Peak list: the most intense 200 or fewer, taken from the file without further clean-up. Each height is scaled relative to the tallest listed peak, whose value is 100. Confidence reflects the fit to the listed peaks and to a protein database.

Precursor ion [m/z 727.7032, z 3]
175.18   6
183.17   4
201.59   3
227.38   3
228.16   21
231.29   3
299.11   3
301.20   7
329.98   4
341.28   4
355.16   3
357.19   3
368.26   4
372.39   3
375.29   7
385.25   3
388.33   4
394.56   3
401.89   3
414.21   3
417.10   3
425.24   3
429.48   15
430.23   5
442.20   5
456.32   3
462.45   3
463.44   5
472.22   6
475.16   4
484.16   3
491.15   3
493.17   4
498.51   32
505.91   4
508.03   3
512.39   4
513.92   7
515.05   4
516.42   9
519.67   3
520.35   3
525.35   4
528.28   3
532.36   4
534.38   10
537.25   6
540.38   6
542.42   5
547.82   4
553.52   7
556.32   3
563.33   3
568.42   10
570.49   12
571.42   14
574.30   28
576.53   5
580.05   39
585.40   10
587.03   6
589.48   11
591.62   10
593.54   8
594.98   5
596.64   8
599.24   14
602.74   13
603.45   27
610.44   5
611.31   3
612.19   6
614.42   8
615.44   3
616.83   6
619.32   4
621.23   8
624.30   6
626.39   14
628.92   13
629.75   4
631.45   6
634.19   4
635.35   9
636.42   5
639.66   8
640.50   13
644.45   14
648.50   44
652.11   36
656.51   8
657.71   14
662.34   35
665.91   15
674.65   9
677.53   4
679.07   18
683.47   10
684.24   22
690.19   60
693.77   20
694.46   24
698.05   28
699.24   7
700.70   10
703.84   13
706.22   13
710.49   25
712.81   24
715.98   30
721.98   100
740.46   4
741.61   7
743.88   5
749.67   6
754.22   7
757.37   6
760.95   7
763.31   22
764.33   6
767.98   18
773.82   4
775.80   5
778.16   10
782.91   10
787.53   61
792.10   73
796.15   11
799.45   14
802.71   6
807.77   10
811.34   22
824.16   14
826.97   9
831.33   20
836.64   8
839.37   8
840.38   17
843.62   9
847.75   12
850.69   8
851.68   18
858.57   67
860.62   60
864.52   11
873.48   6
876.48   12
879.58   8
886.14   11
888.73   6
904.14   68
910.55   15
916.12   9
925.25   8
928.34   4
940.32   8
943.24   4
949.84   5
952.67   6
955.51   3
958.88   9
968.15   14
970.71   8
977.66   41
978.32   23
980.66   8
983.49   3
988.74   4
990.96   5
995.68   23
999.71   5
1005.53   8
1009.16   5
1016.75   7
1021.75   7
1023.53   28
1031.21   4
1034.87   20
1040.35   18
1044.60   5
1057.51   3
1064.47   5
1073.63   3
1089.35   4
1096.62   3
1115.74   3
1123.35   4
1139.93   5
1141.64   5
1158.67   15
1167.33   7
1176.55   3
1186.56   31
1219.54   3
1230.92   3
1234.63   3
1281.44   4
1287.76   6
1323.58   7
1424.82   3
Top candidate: LNFSHGTHEYHAGTIKNVR, 99%
Chemical formula: C96H145N31O28 | Precursor error: +0.1 ppm | Bonds covered: 15 of 18 | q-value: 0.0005 | Organism: Pogona vitticeps | Precursor neutral mass: 2180.088 Da | Order taken from the database: G13-I15, N17-V18
Peaks accounted for:
175.18  y1
228.16  b2
375.29  b3
388.33  y3
498.51  y9(2+)
516.42  y4
574.30  y15(3+)
580.05  y10(2+)
599.24  b5
644.45  y11(2+)
652.11  y17(3+)
662.34  b11(2+)
690.19  y18(3+)
698.05  b12(2+)
712.81  y12(2+)
721.98  precursor-18(3+)
757.37  b7
763.31  y13(2+)
767.98  b14-18(2+)
787.53  y7
792.10  y14(2+)
858.57  y8
860.62  y15(2+)
876.48  b8-18
904.14  y16(2+)
977.66  y17(2+)
1005.53  b9-18
1023.53  b9
1034.87  y18(2+)
1158.67  y10
1186.56  b10
1287.76  y11
1323.58  b11
1424.82  y12

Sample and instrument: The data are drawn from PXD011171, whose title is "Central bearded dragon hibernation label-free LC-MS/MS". Species sampled: Pogona vitticeps. The proteins had been digested by trypsin. Instrument | Orbitrap Fusion Lumos. MS2 resolution: low (0.5 m/z tolerance).